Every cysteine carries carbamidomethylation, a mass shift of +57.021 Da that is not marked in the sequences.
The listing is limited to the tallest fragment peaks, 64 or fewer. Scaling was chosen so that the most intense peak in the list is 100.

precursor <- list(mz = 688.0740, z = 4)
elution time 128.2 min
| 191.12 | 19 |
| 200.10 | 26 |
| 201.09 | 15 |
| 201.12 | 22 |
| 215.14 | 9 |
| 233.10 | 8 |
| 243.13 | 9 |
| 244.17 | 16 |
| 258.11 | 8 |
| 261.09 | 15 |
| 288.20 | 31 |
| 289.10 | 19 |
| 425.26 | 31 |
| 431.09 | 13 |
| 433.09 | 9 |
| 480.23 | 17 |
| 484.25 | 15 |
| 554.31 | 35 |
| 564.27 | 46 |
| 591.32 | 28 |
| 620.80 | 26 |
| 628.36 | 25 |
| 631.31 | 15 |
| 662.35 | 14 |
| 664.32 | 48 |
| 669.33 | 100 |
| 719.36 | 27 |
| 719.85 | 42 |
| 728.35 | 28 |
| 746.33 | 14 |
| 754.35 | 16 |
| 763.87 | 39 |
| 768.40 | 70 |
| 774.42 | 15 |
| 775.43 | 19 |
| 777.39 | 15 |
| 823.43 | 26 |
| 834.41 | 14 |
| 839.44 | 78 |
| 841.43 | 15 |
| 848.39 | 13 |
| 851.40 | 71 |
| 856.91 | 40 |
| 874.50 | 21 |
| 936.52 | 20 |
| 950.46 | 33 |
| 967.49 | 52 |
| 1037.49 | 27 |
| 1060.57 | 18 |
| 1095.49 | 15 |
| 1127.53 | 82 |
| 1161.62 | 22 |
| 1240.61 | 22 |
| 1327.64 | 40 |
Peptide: MEKLEGYWGEAQSLCQAVDEHLR
Assignment confidence: 0.99
Modifications: only the fixed ones | Calculated monoisotopic mass: 2748.2636 Da | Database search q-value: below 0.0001 | Protein's organism: Homo sapiens | Measured neutral mass: 2748.267 Da | Order not fixed by the main ion series: M1-E2, K3-E5, G6-Y7, G9-E10, L22-R23
What each peak is: 200.10 (AQ internal), 201.09 (EA internal), 201.12 (SL internal), 215.14 (LE-CO internal), 233.10 (a2), 243.13 (LE internal), 258.11 (GEA internal), 261.09 (b2), 288.20 (y2), 289.10 (CQ internal), 425.26 (y3), 484.25 (y8^2+), 554.31 (y4), 564.27 (y9^2+), 620.80 (y10^2+), 631.31 (b5), 664.32 (y11^2+), 669.33 (y5), 719.85 (y12-NH3^2+), 728.35 (y12^2+), 746.33 (b13-H2O^2+), 763.87 (y13^2+), 768.40 (y6), 839.44 (y7), 848.39 (y15-NH3^2+), 851.40 (b7), 856.91 (y15^2+), 950.46 (y8-NH3), 967.49 (y8), 1127.53 (y9), 1240.61 (y10), 1327.64 (y11)

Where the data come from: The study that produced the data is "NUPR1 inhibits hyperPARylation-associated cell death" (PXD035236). Species: Homo sapiens. The sample: strain: MiaPaCa-2; material: cell lysate immunoprecipitate; genotype: Flag-NUPR1 overexpression; treatment: glucose starvation; time: 24 h; extract: anti-Flag immunoprecipitation. Proteolytic enzyme: trypsin. Fragmentation was carried out by HCD, with Q Exactive Plus as the instrument.